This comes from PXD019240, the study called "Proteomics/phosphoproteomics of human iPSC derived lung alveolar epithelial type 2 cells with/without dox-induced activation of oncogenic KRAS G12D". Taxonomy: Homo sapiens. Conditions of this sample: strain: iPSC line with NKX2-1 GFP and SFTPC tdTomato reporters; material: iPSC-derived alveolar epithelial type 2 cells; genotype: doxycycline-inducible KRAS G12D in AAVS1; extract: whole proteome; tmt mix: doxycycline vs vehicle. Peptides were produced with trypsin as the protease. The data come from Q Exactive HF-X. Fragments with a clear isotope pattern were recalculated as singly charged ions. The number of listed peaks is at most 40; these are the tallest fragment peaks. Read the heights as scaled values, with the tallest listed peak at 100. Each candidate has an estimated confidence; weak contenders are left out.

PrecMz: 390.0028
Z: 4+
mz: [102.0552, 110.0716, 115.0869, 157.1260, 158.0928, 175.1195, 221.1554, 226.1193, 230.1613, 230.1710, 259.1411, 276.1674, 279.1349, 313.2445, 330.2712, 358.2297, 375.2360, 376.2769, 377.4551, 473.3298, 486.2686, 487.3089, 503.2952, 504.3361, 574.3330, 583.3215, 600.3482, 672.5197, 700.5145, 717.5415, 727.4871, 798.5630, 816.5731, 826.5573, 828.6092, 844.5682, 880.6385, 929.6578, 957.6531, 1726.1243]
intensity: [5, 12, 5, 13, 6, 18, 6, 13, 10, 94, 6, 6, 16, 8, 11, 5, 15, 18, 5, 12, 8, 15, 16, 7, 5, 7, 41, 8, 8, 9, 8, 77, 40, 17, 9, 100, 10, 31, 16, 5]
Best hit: K[TMT6plex]EK[TMT6plex]LPQVTR 85% / [TMT6plex]-KEK[TMT6plex]LPQVTR 15%
Molecular formula: C64[13C]8H127N17[15N]2O18 | Theoretical neutral mass: 1555.9816 Da | Mass error: +0.3 ppm | Explained intensity: 64% | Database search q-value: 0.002 | From protein: Actin-like protein 6A (ACTL6A, O96019) | Residues: 240-248 | Organism: Homo sapiens | Measured neutral mass: 1555.982 Da | Order taken from the database: K1-E2
Peak annotations (best match):
102.0552: Imm-E
158.0928: y1-NH3
175.1195: y1
226.1193: int. PQ
230.1710: intact tag
259.1411: y2-NH3
276.1674: y2
330.2712: a1
375.2360: y3
486.2686: y4-NH3
487.3089: b2
503.2952: y4
583.3215: y5-NH3
600.3482: y5
816.5731: a3
826.5573: b3-H2O
844.5682: b3
929.6578: a4
957.6531: b4